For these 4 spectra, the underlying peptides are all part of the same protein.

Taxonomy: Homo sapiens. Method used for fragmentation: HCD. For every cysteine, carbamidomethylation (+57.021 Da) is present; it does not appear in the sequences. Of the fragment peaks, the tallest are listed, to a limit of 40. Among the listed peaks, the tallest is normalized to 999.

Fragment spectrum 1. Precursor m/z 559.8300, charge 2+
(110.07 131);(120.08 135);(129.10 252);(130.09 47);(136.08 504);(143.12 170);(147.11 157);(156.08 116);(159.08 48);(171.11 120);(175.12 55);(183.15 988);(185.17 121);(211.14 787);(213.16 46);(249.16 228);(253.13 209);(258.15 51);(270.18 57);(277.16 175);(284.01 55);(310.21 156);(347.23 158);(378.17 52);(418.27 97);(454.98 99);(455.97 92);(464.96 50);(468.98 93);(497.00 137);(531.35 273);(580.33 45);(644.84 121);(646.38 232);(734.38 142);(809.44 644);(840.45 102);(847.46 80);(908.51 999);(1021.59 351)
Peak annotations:
| m/z | ion |
|---|---|
| 129.10 | y1-H2O |
| 130.09 | y1-NH3 |
| 136.08 | imm Y |
| 147.11 | y1 |
| 159.08 | int. AS |
| 183.15 | a2 |
| 185.17 | int. LV-CO |
| 211.14 | b2 |
| 213.16 | int. LV |
| 310.21 | b3 |
| 347.23 | y3 |
| 378.17 | int. VYD |
| 418.27 | y4 |
| 531.35 | y5 |
| 646.38 | y6 |
| 809.44 | y7 |
| 908.51 | y8 |
| 1021.59 | y9 |
Possible sequences:
1. PLVYDLASLK | 99%

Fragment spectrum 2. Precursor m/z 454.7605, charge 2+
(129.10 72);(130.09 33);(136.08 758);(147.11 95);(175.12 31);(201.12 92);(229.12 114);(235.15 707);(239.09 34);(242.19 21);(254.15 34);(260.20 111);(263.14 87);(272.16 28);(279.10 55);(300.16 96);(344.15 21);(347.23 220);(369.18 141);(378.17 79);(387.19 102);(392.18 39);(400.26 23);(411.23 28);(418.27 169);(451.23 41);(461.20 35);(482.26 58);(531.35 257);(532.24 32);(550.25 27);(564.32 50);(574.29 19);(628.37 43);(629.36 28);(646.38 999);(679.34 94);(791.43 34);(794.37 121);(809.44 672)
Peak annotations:
| m/z | ion |
|---|---|
| 129.10 | y1-H2O |
| 130.09 | y1-NH3 |
| 136.08 | imm Y |
| 147.11 | y1 |
| 201.12 | y4-NH3++ |
| 229.12 | int. DL |
| 235.15 | a2 |
| 242.19 | y2-H2O |
| 254.15 | int. LAS-H2O |
| 260.20 | y2 |
| 263.14 | b2 |
| 272.16 | int. LAS |
| 279.10 | int. YD |
| 300.16 | int. DLA |
| 347.23 | y3 |
| 378.17 | b3 |
| 387.19 | int. DLAS |
| 392.18 | int. YDL |
| 400.26 | y4-H2O |
| 418.27 | y4 |
| 531.35 | y5 |
| 628.37 | y6-H2O |
| 646.38 | y6 |
| 791.43 | y7-H2O |
| 809.44 | y7 |
Possible sequences:
1. VYDLASLK | 99%

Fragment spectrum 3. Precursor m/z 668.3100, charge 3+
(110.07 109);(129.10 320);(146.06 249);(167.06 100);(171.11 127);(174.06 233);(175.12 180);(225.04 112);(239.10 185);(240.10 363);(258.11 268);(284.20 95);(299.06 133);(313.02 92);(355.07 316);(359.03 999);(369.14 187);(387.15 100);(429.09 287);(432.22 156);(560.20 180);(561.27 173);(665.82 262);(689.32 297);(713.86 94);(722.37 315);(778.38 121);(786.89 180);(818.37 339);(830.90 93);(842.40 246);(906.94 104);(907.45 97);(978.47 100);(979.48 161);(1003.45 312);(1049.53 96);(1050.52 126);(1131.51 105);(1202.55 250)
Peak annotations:
| m/z | ion |
|---|---|
| 146.06 | a1 |
| 174.06 | b1 |
| 175.12 | y1 |
| 240.10 | int. EQ-H2O |
| 258.11 | int. EQ |
| 369.14 | int. EQE-H2O |
| 387.15 | int. EQE |
| 432.22 | y3 |
| 560.20 | b4 |
| 561.27 | y4 |
| 665.82 | y11++ |
| 689.32 | y5 |
| 713.86 | y12-NH3++ |
| 722.37 | y12++ |
| 778.38 | y13-NH3++ |
| 786.89 | y13++ |
| 818.37 | y6 |
| 842.40 | y14-NH3++ |
| 906.94 | y15-NH3++ |
| 1003.45 | y8 |
| 1131.51 | y9 |
| 1202.55 | y10 |
Possible sequences:
1. [Acetyl]-MEQELKAQGQEQEQER | 99%

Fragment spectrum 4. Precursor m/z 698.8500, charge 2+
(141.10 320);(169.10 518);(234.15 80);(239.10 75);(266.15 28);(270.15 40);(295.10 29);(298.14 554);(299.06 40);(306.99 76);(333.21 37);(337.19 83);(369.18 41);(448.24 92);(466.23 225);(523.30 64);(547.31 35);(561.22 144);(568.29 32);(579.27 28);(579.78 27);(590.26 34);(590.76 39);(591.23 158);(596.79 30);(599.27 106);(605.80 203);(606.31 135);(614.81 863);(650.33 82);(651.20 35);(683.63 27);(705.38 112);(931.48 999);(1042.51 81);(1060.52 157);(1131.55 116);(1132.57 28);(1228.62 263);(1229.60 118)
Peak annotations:
| m/z | ion |
|---|---|
| 141.10 | a2 |
| 169.10 | b2 |
| 234.15 | y2 |
| 266.15 | b3 |
| 298.14 | int. PAE |
| 333.21 | y3 |
| 337.19 | b4 |
| 369.18 | int. APAE |
| 448.24 | y4 |
| 466.23 | b5 |
| 547.31 | y5 |
| 599.27 | int. PESAVD |
| 605.80 | y12-H2O++ |
| 614.81 | y12++ |
| 650.33 | y13++ |
| 705.38 | y7 |
| 931.48 | y9 |
| 1042.51 | y10-H2O |
| 1060.52 | y10 |
| 1131.55 | y11 |
| 1228.62 | y12 |
Possible sequences:
1. PAPAEPESAVDVSK | 90%

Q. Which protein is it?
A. E3 ubiquitin-protein ligase RNF25 (RNF25, Q96BH1).

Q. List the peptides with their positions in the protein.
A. MEQELKAQGQEQEQER (169-184), PLVYDLASLK (204-213), VYDLASLK (206-213), PAPAEPESAVDVSK (269-282).

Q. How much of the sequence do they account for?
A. 9%, that is 40 of 459 residues.